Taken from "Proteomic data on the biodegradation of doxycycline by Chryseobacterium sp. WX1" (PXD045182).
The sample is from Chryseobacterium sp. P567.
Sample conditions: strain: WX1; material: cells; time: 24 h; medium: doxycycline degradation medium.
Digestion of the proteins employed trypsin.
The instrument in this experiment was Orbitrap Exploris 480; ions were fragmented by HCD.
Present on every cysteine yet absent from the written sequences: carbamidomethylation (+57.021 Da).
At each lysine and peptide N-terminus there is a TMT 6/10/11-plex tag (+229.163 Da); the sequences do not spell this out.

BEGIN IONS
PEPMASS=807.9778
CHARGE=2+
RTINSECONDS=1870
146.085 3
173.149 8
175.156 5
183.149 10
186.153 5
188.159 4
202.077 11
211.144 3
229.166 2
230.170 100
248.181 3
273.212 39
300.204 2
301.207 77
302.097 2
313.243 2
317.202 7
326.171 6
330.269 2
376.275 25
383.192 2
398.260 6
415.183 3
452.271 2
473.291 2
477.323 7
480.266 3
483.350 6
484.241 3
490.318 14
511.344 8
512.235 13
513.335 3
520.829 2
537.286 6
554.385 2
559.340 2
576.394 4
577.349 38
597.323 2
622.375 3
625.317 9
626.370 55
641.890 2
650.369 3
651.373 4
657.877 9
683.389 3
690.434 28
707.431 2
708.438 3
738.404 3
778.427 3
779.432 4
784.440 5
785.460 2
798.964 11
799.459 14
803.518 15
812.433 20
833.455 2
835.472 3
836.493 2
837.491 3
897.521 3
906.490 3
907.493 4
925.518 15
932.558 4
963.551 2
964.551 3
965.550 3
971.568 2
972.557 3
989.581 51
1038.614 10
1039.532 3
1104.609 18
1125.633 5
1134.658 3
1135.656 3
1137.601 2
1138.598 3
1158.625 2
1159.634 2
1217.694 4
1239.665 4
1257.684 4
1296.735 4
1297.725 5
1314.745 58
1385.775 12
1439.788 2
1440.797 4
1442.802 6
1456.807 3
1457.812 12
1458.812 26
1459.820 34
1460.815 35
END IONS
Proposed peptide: APIN(+0.98)GEIISNK
Conf.: very high
Elemental formula: C66[13C]8H125N15[15N]2O22
Calculated mass: 1613.9394 Da
Bonds covered: 10 of 10
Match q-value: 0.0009
Precursor neutral mass: 1613.941 Da
Peaks accounted for: internal PI-CO 183.15 | internal PI 211.14 | intact tag 230.17 | a1 273.21 | b1 301.21 | internal N(+0.98)GE 302.10 | internal PIN(+0.98) 326.17 | y1 376.28 | internal PIN(+0.98)G 383.19 | b2 398.26 | internal IN(+0.98)GE 415.18 | y2-NH3 473.29 | a3 483.35 | y2 490.32 | b3 511.34 | internal PIN(+0.98)GE 512.24 | y3-H2O 559.34 | y3 577.35 | internal PIN(+0.98)GEI 625.32 | b4 626.37 | y10^2 657.88 | b5 683.39 | y4 690.43 | a6 784.44 | prec-H2O^2 798.96 | prec-NH3^2 799.46 | y5 803.52 | b6 812.43 | a7 897.52 | b7 925.52 | y6 932.56 | y7-H2O 971.57 | y7-NH3 972.56 | y7 989.58 | y8 1104.61 | b9 1125.63 | y9 1217.69 | y10-H2O 1296.74 | y10-NH3 1297.73 | y10 1314.75